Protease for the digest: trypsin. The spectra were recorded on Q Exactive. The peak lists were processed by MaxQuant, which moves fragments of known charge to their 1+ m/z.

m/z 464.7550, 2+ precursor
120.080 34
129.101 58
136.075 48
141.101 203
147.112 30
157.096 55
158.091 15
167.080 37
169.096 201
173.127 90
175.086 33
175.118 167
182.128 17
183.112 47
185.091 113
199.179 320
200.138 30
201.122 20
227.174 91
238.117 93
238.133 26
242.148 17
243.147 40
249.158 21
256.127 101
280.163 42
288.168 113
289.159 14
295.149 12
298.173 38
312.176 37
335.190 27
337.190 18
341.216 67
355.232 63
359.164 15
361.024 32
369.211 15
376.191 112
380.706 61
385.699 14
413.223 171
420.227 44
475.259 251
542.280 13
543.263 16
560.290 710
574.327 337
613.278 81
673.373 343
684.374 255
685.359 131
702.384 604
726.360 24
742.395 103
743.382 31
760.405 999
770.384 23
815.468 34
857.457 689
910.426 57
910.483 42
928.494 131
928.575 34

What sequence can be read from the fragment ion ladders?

Precursor m/z 464.7550, charge 2+, neutral mass 927.495 Da.

y series | from C-terminus | start H2O + H+ (19.018):
y1 175.118: +156.100 = R
y2 312.176: +137.058 = H
y3 413.223: +101.047 = T
y4 560.290: +147.067 = F
y5 673.373: +113.083 = L/I
y6 760.405: +87.032 = S
y7 857.457: +97.052 = P
Beyond the last y ion, up to the whole peptide (MH+): 71.05 = A

Take a proton (1.007) as the start and read the b series from the N-terminus:
b2 169.096: +168.089 = possibly A + P
b3 256.127: +87.031 = S
b4 369.211: +113.084 = L/I

Peptide: APSIFTHR | calculated mass: 927.493 Da. Note that the steps do not separate L from I.

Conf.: 0.99
Fragment annotation: 120.080: imm. F; 141.101: a2; 157.096: PS-CO internal; 158.091: y1-NH3; 167.080: PS-H2O internal; 169.096: b2; 173.127: SI-CO internal; 175.118: y1; 183.112: SI-H2O internal; 185.091: PS internal; 201.122: SI internal; 238.117: b3-H2O; 256.127: b3; 280.163: PSI-H2O internal; 295.149: y2-NH3; 298.173: PSI internal; 312.176: y2; 337.190: y5²⁺; 341.216: a4; 369.211: b4; 380.706: y6²⁺; 413.223: y3; 420.227: y7-H2O²⁺; 542.280: y4-H2O; 543.263: y4-NH3; 560.290: y4; 673.373: y5; 742.395: y6-H2O; 743.382: y6-NH3; 760.405: y6; 857.457: y7; 928.494: parent